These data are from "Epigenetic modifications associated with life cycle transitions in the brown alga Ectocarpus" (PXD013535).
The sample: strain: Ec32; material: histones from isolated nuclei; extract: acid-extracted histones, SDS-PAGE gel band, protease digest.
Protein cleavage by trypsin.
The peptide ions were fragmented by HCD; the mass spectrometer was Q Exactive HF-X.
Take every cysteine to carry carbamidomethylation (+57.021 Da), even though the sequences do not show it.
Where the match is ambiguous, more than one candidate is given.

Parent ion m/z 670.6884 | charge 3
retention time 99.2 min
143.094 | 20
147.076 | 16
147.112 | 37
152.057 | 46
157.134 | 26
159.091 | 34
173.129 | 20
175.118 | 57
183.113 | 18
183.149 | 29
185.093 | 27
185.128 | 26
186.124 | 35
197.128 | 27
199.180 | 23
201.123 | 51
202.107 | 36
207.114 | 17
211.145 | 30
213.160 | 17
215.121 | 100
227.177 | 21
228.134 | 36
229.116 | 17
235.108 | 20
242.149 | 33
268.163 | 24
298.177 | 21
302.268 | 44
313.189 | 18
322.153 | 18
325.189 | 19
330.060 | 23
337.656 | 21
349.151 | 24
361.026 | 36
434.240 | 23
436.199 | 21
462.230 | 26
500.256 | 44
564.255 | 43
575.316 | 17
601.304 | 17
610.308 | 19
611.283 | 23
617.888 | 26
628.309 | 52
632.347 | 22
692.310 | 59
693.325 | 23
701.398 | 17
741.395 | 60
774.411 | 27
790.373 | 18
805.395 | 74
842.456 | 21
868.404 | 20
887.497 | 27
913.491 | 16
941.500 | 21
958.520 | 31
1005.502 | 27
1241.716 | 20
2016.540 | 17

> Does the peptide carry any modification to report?
Yes, it has oxidation on M16.

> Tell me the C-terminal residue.
R, arginine.

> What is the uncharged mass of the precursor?
Evaluating 3 × (m/z − 1.00728) gives 2009.043 Da.

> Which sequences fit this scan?
- FSNLLGPIYSILQQNM[Oxidation]R 99%

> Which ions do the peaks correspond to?
m/z 175.118: y1
m/z 207.114: a2
m/z 235.108: b2
m/z 268.163: int(LGP)
m/z 322.153: y2
m/z 349.151: b3
m/z 434.240: a4
m/z 436.199: y3
m/z 462.230: b4
m/z 500.256: y4-64
m/z 564.255: y4
m/z 575.316: b5
m/z 628.309: y5-64
m/z 632.347: b6
m/z 692.310: y5
m/z 741.395: y6-64
m/z 805.395: y6
m/z 1005.502: y8

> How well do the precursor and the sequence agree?
The calculated m/z equals 670.6874; accordingly, the error equals +1.5 ppm.

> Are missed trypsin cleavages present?
None.

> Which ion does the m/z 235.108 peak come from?
The annotation at m/z 235.108 is b2, which stands for the first 2 residues (FS), charge 1+.

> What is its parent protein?
Cyclic nucleotide-binding domain-containing protein (Esi_0090_0004, D8LTW1), residues 403 to 419.